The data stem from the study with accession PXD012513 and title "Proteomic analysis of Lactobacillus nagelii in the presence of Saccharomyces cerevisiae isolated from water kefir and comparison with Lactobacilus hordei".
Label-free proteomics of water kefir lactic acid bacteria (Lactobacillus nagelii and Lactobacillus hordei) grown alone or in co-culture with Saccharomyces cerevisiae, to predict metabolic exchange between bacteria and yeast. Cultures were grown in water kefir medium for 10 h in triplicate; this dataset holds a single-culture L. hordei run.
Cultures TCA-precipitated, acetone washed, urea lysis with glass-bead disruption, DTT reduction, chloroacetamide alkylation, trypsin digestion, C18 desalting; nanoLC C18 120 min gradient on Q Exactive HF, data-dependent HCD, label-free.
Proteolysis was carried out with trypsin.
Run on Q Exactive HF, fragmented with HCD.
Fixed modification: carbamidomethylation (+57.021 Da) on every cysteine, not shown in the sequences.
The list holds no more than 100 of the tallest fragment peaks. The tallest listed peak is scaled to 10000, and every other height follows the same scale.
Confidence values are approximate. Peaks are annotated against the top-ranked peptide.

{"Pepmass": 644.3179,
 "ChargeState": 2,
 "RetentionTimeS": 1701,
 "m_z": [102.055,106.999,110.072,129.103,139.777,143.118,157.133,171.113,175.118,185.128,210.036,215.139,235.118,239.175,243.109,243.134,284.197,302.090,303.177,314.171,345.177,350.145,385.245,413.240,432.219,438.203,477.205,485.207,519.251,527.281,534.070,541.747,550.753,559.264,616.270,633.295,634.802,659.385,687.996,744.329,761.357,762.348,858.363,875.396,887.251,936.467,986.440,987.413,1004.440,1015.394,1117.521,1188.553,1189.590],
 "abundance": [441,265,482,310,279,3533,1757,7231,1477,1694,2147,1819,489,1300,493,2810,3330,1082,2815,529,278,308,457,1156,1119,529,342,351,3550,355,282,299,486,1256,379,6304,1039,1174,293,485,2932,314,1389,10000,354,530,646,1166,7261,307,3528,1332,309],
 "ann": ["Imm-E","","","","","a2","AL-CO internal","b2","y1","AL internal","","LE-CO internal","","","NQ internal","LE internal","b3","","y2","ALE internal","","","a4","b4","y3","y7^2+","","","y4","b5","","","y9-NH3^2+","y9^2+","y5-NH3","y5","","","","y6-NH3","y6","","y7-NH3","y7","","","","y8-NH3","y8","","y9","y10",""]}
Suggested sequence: VALENQNSEQR
Match confidence: almost certain, 99%
Mods: none
Formula: C51H86N18O21
Theoretical neutral mass: 1286.6215 Da
Error: -0.2 ppm
Backbone bonds with an ion: 10 of 10
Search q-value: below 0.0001
Protein match: Valine--tRNA ligase (valS, A0A3Q8CCW3)
Observed mass: 1286.621 Da
Order not fixed by the main ion series: none